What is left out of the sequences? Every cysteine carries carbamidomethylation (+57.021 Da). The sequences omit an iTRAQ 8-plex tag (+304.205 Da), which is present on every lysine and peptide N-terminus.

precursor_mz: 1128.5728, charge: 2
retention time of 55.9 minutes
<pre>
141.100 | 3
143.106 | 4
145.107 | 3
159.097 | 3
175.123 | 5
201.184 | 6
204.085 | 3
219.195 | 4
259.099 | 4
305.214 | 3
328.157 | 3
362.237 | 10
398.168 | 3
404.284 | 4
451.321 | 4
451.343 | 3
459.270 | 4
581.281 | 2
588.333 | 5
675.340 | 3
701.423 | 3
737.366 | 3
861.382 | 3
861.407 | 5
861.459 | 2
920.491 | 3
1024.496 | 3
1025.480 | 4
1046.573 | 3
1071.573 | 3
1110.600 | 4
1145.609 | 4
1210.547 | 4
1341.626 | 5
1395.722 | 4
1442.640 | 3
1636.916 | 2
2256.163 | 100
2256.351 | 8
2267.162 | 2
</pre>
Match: GPELLTM[Oxidation]WFGESEANVR
Assignment confidence: toss-up
Also possible: GPELLTMW[Oxidation]FGESEANVR (long shot)
Precursor neutral mass: 2255.131 Da
Peak identities for the leading candidate: 305.21 = whole tag | 362.24 = b1+ | 459.27 = y4+ | 588.33 = b3+ | 675.34 = y6+ | 701.42 = b4+ | 861.41 = y8+ | 1395.72 = b9+ | 1442.64 = y12+

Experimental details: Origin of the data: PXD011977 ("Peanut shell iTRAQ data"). Origin (species): Arachis hypogaea. Conditions of this sample: run type: fraction series; material: shell; extract: high-pH reversed-phase peptide fraction; itraq channels: mixed treatment conditions. Peptides were generated by digestion with trypsin. Acquisition instrument: TripleTOF 5600.